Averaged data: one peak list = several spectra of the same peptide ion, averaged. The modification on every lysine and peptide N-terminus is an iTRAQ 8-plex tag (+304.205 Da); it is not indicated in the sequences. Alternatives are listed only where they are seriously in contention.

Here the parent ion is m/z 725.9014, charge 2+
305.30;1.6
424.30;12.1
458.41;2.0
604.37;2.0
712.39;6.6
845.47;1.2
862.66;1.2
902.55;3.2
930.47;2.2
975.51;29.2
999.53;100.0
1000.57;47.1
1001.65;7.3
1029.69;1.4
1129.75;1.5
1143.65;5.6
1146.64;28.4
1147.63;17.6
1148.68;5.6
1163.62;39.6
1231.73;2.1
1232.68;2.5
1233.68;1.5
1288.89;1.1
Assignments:
ion	m/z
y5	604.37
y7	845.47
y8	902.55
y9	999.53
b8	1163.62
b8-NH3	1146.64
a1	424.30
y9 M+1	1000.57
b8-NH3 M+1	1147.63
Candidates, best first: {"FPGQLNSDLR": "99%"}
PTMs: only the fixed ones | Elemental formula: C57[13C]7H103N18[15N]O19 | Calculated mass: 1449.7883 Da | Matched intensity: 78% | Order taken from the database: Q4-L5, N6-D8, L9-R10

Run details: Species sampled: Arabidopsis thaliana. Dissociation method: CID. Expect fragment mass errors of up to 0.5 m/z.